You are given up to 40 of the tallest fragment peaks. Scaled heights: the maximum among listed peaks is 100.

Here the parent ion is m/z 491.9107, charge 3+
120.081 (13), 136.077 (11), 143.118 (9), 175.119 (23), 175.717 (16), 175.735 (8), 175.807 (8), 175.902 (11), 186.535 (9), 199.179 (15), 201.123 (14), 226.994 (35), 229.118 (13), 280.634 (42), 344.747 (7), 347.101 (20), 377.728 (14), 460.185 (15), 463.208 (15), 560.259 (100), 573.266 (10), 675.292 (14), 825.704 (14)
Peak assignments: [(175.119, "y1"), (463.208, "y3"), (560.259, "y4"), (280.634, "y4²⁺"), (675.292, "y5"), (573.266, "b5"), (199.179, "a2"), (201.123, "int(LD-CO)"), (229.118, "int(LD)"), (347.101, "int(C(cam)EG)"), (460.185, "int(LC(cam)EG)")]
Proposed sequence: LLC(cam)EGLLDPQC(cam)R
Match probability: 90%
Modifications: carbamidomethylation on C3 and carbamidomethylation on C11; Elemental formula: C61H104N18O20S2; Cleavages seen: 5 of 11; Protein: Ribonuclease inhibitor (RNH1, P13489); Species: Homo sapiens; Termini: one end was not made by the enzyme

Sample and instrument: The sample was taken from Homo sapiens. Biotinylated pgRNA (wild type or ARE mutant) on streptavidin beads incubated with cell lysate, eluted with biotin; urea digestion, C18 StageTip desalting; Orbitrap Exploris 480 with FAIMS Pro, DDA proteomics. Sample conditions: material: cell lysate; extract: RNA pulldown eluate (biotinylated pgRNA bait). Digestion of the proteins employed trypsin. How were the spectra acquired? On Orbitrap Exploris 480, using HCD.